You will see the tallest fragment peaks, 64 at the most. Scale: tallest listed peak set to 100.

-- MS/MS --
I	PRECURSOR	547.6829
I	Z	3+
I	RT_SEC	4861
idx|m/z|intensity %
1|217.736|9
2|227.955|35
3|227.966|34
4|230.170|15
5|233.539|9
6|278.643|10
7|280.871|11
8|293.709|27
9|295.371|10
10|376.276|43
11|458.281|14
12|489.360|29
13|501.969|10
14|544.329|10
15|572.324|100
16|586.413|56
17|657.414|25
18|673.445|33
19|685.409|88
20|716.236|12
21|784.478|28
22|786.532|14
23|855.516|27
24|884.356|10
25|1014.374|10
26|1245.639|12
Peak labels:
572.324 → b3
685.409 → b4
586.413 → y3
376.276 → y1
673.445 → y4
489.360 → y2
784.478 → b5
855.516 → b6
293.709 → y3^2
657.414 → a4
230.170 → cleaved tag
786.532 → y5
458.281 → b2
544.329 → a3
Possible identities:
* [+229.1629]-DINLVAISPLK[+229.1629]	99%
Formula: C70[13C]8H135N15[15N]2O20
Precursor error: -0.6 ppm
Explained intensity: 75%
Bonds covered: 9 of 10
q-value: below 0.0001
Order taken from the database: D1-I2

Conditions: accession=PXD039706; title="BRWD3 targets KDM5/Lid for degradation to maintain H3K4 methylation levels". Sample organism: Drosophila melanogaster. The sample: material: embryos; time: 18-24 h after egg laying; extract: anti-HA immunoprecipitation; mixed conditions: BRWD3-HA IP and Oregon-R control IP, 3 replicates each. Proteolytic enzyme: trypsin. Instrument used: Orbitrap Fusion. Fragmentation used: HCD.